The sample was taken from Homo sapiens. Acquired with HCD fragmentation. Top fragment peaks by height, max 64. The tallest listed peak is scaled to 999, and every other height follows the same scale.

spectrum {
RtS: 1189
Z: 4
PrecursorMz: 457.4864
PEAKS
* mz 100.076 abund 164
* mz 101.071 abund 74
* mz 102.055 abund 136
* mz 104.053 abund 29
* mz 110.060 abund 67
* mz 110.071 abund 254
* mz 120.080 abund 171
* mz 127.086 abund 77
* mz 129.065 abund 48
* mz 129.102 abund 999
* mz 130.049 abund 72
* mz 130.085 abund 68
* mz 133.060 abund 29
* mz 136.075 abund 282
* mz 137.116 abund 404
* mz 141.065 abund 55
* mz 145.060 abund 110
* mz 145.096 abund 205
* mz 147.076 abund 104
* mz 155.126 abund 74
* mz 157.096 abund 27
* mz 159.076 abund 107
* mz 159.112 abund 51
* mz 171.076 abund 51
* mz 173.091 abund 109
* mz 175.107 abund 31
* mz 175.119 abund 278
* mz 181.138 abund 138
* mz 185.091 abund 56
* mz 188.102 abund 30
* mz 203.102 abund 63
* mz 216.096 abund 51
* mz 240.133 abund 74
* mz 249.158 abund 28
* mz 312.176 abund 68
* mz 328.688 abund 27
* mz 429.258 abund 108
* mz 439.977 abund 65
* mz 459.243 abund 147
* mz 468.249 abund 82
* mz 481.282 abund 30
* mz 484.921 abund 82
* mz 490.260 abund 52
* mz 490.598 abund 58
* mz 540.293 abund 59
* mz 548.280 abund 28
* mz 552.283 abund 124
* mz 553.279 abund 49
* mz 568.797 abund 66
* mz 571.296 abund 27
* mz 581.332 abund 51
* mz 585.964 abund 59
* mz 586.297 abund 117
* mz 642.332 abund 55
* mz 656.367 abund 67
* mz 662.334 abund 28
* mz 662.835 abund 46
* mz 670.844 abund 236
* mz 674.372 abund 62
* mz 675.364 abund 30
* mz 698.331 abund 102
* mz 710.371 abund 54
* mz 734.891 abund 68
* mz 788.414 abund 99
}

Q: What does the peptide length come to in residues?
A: It contains 16 residues.

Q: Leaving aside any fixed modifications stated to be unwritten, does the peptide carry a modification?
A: No reportable modification.

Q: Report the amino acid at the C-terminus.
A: The residue is arginine (R).

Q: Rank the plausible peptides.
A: ATGEKGFGYKNSKFHR
ID confidence: high, 99%

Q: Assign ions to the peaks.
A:
* 102.06 = immonium E
* 110.07 = immonium H
* 120.08 = immonium F
* 136.08 = immonium Y
* 145.10 = a2+
* 173.09 = b2+
* 175.12 = y1+
* 312.18 = y2+
* 328.69 = y5-H2O++
* 459.24 = y3+
* 490.26 = y12+++
* 490.60 = y12+++ M+1
* 540.29 = y8++
* 552.28 = y14+++
* 568.80 = y9++
* 585.96 = y15+++
* 586.30 = y15+++ M+1
* 642.33 = y10++
* 656.37 = y5-H2O+
* 662.33 = y11-NH3++
* 670.84 = y11++
* 674.37 = y5+
* 734.89 = y12++
* 788.41 = y6+

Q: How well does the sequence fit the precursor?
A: m/z calculated: 457.4879. Resulting error: -3.2 ppm.

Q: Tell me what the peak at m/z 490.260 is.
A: The peak at m/z 490.260 is y12+++: the last 12 residues (KGFGYKNSKFHR), charge 3+.